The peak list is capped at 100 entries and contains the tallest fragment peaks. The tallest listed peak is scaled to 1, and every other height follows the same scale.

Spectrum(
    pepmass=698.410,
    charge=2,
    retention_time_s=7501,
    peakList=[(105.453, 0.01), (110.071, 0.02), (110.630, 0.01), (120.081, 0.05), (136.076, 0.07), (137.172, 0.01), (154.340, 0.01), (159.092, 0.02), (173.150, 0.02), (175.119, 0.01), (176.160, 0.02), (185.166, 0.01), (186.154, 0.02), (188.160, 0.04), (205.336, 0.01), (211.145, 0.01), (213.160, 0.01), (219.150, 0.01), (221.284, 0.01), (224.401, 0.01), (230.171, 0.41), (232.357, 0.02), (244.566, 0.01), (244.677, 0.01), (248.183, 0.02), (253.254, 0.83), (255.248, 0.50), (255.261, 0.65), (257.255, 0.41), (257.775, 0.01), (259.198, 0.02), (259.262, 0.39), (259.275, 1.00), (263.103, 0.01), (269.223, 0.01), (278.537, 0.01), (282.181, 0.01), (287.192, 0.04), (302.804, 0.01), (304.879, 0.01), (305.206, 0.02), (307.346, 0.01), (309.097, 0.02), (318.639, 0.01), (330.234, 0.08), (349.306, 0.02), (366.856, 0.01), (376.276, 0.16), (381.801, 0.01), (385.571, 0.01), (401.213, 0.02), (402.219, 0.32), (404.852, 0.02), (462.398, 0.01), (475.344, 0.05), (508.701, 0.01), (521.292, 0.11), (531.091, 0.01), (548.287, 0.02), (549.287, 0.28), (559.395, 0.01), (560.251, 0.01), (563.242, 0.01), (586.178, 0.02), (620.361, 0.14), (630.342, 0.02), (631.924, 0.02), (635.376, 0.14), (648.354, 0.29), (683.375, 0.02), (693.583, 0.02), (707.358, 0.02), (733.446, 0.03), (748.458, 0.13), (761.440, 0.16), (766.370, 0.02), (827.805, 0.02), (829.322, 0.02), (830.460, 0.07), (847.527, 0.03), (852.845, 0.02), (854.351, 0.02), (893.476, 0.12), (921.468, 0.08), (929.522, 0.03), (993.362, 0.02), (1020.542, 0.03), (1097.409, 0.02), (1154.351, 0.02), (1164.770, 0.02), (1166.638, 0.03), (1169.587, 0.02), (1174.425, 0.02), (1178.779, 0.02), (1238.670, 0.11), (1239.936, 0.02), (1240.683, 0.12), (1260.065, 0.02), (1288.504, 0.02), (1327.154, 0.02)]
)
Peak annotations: y1 +K(+229.16) = 376.276, y2 +V = 475.344, y3 +C(+57.02) = 635.376, y4 +L = 748.458, y5 +V = 847.527, b1 +(+229.16)-G = 287.192, b2 +D = 402.219, b3 +F = 549.287, b4 +V = 648.354, b5 +L = 761.440, b6 +C(+57.02) = 921.468, b7 +V = 1020.542, b4-H2O = 630.342, a1 = 259.198, a3 = 521.292, a4 = 620.361, a5 = 733.446, a6 = 893.476, immonium F = 120.081, intact tag = 230.171
Rank 1: (+229.16)-GDFVLC(+57.02)VK(+229.16)
Confidence: 0.99
Modifications: a TMT 6/10/11-plex tag on the N-terminus, carbamidomethylation on C6 and a TMT 6/10/11-plex tag on K8
Elemental formula: C58[13C]8H108N12[15N]2O16S
Theoretical neutral mass: 1394.7998 Da
Intensity explained: 33%
Bond coverage: 7 of 7
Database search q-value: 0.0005
Organism: Mytilus galloprovincialis
Precursor neutral mass: 1394.805 Da

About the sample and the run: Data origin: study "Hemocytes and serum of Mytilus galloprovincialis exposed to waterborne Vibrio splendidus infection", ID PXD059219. The sample derives from Mytilus galloprovincialis. Recorded for this sample: run type: fraction series; material: hemocytes; tmt mix: 5 control and 5 Vibrio splendidus infected pools; fraction: high pH fraction 6. The protease used was trypsin. Acquisition instrument: LTQ Orbitrap Elite.